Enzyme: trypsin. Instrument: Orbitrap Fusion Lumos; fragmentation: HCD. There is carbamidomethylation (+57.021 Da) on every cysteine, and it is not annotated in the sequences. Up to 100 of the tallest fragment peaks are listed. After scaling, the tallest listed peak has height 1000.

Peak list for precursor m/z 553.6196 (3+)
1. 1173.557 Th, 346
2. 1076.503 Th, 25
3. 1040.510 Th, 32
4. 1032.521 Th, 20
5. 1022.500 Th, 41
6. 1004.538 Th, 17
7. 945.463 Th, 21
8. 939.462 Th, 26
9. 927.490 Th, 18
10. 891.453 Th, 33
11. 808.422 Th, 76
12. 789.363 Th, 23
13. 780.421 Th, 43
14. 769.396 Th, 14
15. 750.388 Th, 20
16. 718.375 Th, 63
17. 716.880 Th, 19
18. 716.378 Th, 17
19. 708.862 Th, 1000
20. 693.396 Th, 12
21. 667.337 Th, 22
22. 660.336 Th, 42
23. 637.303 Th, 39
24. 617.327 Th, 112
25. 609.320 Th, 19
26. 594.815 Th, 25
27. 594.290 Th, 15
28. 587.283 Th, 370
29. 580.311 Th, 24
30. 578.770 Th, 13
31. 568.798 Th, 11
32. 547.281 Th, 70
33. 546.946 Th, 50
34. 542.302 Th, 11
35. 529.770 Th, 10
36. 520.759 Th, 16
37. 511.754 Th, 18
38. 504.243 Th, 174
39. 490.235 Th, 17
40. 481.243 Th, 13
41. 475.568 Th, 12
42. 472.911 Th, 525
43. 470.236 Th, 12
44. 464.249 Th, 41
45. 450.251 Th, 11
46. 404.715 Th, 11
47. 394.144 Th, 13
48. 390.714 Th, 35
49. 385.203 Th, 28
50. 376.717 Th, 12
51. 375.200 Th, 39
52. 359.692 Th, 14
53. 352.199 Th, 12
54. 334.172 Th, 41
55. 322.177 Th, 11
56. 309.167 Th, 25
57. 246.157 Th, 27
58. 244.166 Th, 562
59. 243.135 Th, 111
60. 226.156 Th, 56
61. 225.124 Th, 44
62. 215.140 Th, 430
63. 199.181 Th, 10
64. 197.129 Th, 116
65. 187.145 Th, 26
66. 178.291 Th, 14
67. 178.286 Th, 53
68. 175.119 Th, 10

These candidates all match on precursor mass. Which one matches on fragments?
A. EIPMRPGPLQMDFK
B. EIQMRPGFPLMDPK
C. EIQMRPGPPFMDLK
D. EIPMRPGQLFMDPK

Pick D, EIPMRPGQLFMDPK.

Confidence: 99%
Peak assignments:
  244.166 y2
  490.235 y4
  637.303 y5
  750.388 y6
  1032.521 y9
  594.815 y10^2+
  660.336 y11^2+
  708.862 y12^2+
  472.911 y12^3+
  243.135 b2
  226.156 y2-H2O
  225.124 b2-H2O
  322.177 b3-H2O
  609.320 b5-H2O
  891.453 b8-H2O
  1004.538 b9-H2O
  215.140 a2
  385.203 internal PMR
  394.144 internal FMD
  667.337 internal PMRPGQ